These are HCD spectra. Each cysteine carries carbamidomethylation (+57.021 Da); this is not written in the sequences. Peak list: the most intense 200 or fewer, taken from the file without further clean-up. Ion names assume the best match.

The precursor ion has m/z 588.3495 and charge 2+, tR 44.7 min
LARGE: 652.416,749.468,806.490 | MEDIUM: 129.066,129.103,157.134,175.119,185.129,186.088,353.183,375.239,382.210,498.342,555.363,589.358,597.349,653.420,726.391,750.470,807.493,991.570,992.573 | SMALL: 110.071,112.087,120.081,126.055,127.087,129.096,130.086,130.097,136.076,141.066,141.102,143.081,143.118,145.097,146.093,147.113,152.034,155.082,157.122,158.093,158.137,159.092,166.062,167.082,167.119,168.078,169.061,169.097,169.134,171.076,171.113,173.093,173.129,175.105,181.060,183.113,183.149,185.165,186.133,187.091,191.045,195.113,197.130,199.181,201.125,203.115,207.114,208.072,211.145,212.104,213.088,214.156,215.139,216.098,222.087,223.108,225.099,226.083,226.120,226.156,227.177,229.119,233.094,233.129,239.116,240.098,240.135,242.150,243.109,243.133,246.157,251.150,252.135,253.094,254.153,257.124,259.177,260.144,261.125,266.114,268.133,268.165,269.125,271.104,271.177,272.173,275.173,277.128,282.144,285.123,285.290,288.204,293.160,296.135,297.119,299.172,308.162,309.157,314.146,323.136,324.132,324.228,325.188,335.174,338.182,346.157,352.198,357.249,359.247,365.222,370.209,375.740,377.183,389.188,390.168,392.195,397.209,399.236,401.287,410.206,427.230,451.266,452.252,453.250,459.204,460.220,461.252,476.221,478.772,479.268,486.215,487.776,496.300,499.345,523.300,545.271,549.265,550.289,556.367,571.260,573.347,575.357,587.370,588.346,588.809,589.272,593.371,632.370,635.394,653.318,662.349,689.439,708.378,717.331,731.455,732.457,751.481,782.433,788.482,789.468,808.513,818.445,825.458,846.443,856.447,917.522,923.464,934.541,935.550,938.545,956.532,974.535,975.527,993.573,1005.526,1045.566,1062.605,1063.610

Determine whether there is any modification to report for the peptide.
No, none.

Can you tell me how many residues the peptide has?
The peptide is 12 residues long.

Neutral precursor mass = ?
The expression (m/z − 1.00728) × 2 evaluates to 1174.684 Da.

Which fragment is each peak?
806.490 y(8), 749.468 y(7), 652.416 y(6), 807.493 y(8) iso1, 185.129 b(2), 750.470 y(7) iso1, 991.570 y(10), 175.119 y(1), 157.134 a(2), 555.363 y(5), 653.420 y(6) iso1, 186.088 internal GQ, 353.183 b(4)-17, 992.573 y(10) iso1, 498.342 y(4), 375.239 y(7)^2, 129.066 internal AG, 257.124 internal AGQ, 288.204 y(2), 1062.605 y(11), 155.082 internal GP, 242.150 b(3), 556.367 y(5) iso1, 314.146 internal AGQG, 127.087 internal GP-28, 588.346 precursor^2, 789.468 y(8)-17, 243.109 internal GQG, 1063.610 y(11) iso1, 375.740 y(7)^2 iso1, 399.236 a(5), 158.093 y(1)-17, 183.149 internal PI-28, 934.541 y(9), 974.535 y(10)-17, 370.209 b(4), 499.345 y(4) iso1, 917.522 y(9)-17, 935.550 y(9) iso1, 401.287 y(3), 271.177 y(2)-17, 195.113 internal PP, 575.357 internal PPGPIL, 993.573 y(10) iso2, 186.133 b(2) iso1, 211.145 internal PI, 309.157 internal GPPG, 199.181 internal IL-28, 427.230 b(5), 268.165 internal GPI, 352.198 b(4)-18, 158.137 a(2) iso1, 410.206 b(5)-17, 252.135 internal GPP, 487.776 y(10)-17^2, 365.222 internal PGPI, 635.394 y(6)-17, 523.300 y(11)-17^2, 187.091 internal GQ iso1, 214.156 a(3), 112.087 imm R-17, 324.228 internal PIL, 167.119 b(2)-18, 227.177 internal IL

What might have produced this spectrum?
IAGQGPPGPILR (secure)

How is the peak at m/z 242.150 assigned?
You are looking at b(3) at m/z 242.150, which corresponds to the first 3 residues (IAG), charge 1+.

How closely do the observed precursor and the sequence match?
The calculated m/z comes out at 588.3484, for an error of +1.9 ppm.

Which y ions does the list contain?
y1, y2, y3, y4, y5, y6, y7, y8, y9, y10 and y11.

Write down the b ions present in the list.
b2, b3, b4 and b5.